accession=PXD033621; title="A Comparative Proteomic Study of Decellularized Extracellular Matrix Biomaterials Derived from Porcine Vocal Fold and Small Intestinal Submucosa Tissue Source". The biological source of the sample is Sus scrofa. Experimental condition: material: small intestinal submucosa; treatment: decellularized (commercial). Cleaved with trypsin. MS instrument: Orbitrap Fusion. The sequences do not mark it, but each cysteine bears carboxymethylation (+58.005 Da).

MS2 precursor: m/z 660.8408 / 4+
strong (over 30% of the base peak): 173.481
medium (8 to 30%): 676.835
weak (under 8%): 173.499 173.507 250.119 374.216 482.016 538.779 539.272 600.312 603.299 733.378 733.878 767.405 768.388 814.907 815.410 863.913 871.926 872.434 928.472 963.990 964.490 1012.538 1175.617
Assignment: GGNTLTGLALNYIFENSFKPEAGAR
Chance of being right: 90%
Modifications: none | Calculated mass: 2639.3344 Da | Precursor error: -0.1 ppm | Matched intensity: 34% | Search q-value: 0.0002 | Precursor neutral mass: 2639.334 Da | Order not fixed by the main ion series: G1-L8, N16-K19, P20-E21, A22-R25
Peak identities:
y4	374.22
y6	600.31
y10++	538.78
y11++	603.30
y12++	676.84
y13++	733.38
y14++	814.91
y15++	871.93
y16++	928.47
y17++	963.99
b11	1012.54
b12	1175.62
b9-H2O	767.41
b9-NH3	768.39
y13++ isotope	733.88
y14++ isotope	815.41
y15++ isotope	872.43
y17++ isotope	964.49